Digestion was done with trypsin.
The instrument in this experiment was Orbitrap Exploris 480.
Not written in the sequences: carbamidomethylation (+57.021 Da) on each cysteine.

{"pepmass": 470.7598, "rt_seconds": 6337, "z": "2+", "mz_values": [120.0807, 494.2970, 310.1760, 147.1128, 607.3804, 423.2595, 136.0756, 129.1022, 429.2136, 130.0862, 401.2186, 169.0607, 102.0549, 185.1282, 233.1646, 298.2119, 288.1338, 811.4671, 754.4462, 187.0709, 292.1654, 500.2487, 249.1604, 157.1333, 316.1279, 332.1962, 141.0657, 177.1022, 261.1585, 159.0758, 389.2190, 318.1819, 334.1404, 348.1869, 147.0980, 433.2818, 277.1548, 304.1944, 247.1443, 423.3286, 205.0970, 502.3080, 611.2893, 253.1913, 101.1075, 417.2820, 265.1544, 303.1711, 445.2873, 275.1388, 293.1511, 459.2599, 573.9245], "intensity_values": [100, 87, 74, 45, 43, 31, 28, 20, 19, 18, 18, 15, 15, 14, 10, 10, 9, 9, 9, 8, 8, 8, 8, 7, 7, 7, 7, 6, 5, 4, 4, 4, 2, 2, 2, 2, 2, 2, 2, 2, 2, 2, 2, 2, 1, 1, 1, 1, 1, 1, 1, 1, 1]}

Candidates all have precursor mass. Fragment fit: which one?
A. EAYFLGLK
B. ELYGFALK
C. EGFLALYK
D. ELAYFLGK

Answer: C
Matched b and y ions: 2 for A, 2 for B, 10 for C and 2 for D.

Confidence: 0.99
Identified fragments: y1 147.1128 | y2 310.1760 | y3 423.2595 | y4 494.2970 | y5 607.3804 | y5++ 304.1944 | y6 754.4462 | y7 811.4671 | b2 187.0709 | b3 334.1404 | y1-H2O 129.1022 | y1-NH3 130.0862 | y2-H2O 292.1654 | y2-NH3 293.1511 | b2-H2O 169.0607 | b3-H2O 316.1279 | b4-H2O 429.2136 | b5-H2O 500.2487 | a1 102.0549 | a2 159.0758 | int. LA-CO 157.1333 | int. GF-CO 177.1022 | int. LA 185.1282 | int. GF 205.0970 | int. FL-CO 233.1646 | int. LY-CO 249.1604 | int. FL 261.1585 | int. LY 277.1548 | int. LAL 298.2119 | int. GFL 318.1819 | int. FLA 332.1962 | int. GFLA 389.2190 | imm K 101.1075 | imm F 120.0807 | imm Y 136.0756